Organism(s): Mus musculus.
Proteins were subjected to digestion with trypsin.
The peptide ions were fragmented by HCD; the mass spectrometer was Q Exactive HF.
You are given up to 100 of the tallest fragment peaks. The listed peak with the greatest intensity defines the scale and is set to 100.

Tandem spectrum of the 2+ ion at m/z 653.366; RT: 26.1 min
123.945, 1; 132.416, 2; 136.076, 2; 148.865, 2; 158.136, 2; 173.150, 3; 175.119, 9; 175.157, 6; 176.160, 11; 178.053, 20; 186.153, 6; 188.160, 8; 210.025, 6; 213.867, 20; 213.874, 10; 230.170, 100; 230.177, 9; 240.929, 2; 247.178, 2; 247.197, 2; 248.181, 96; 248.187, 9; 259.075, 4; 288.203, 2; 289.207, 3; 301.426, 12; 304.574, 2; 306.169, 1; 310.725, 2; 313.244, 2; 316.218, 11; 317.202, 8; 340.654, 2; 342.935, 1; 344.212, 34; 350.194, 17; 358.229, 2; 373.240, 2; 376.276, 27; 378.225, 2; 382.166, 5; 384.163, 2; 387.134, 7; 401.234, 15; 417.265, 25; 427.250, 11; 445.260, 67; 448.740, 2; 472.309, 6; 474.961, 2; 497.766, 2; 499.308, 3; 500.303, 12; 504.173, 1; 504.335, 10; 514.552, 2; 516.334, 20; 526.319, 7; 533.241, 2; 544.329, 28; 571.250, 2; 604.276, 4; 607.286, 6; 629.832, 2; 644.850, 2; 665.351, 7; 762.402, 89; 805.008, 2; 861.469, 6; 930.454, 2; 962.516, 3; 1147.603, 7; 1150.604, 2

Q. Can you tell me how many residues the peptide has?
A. It has 7 residues.

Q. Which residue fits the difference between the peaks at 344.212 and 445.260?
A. The separation is 101.048, consistent with threonine (T) at residue mass 101.048.

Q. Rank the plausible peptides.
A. (tmt)-NTVPC(cam)Q(deam)K(tmt) - good, 95%

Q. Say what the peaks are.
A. 230.170 (cleaved tag), 316.218 (a1), 344.212 (b1), 376.276 (y1), 387.134 (internal-PC(cam)Q(deam)), 417.265 (a2), 427.250 (b2-H2O), 445.260 (b2), 516.334 (a3), 526.319 (b3-H2O), 544.329 (b3), 644.850 (precursor-NH3^2), 665.351 (y3), 762.402 (y4), 861.469 (y5), 930.454 (b6), 962.516 (y6)